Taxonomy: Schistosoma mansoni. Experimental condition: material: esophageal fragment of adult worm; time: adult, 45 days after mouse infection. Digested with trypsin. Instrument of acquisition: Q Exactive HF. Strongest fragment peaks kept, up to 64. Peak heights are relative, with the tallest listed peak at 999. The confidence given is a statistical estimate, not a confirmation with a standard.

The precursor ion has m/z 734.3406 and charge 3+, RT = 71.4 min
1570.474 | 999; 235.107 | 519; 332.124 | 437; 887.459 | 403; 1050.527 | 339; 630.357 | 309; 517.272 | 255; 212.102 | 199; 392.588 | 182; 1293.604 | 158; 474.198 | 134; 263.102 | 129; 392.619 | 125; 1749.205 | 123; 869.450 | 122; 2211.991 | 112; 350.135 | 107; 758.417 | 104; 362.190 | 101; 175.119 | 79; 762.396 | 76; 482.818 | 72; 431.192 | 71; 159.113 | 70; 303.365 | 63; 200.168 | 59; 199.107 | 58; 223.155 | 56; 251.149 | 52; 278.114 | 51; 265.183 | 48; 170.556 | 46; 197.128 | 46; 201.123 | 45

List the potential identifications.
{"DFSVTPNFDQYEQLENVR": "near certain, 99%"}

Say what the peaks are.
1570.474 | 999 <?>; 235.107 | 519 <a2>; 332.124 | 437 <b3-H2O>; 887.459 | 403 <y7>; 1050.527 | 339 <y8>; 630.357 | 309 <y5>; 517.272 | 255 <y4>; 212.102 | 199 <PN internal>; 392.588 | 182 <?>; 1293.604 | 158 <y10>; 474.198 | 134 <PNFD internal>; 263.102 | 129 <b2>; 392.619 | 125 <?>; 1749.205 | 123 <?>; 869.450 | 122 <y7-H2O>; 2211.991 | 112 <?>; 350.135 | 107 <b3>; 758.417 | 104 <y6>; 362.190 | 101 <?>; 175.119 | 79 <y1>; 762.396 | 76 <?>; 482.818 | 72 <?>; 431.192 | 71 <b4-H2O>; 159.113 | 70 <?>; 303.365 | 63 <?>; 200.168 | 59 <?>; 199.107 | 58 <TP internal>; 223.155 | 56 <?>; 251.149 | 52 <?>; 278.114 | 51 <?>; 265.183 | 48 <?>; 170.556 | 46 <?>; 197.128 | 46 <?>; 201.123 | 45 <VT internal>

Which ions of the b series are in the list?
b2 and b3.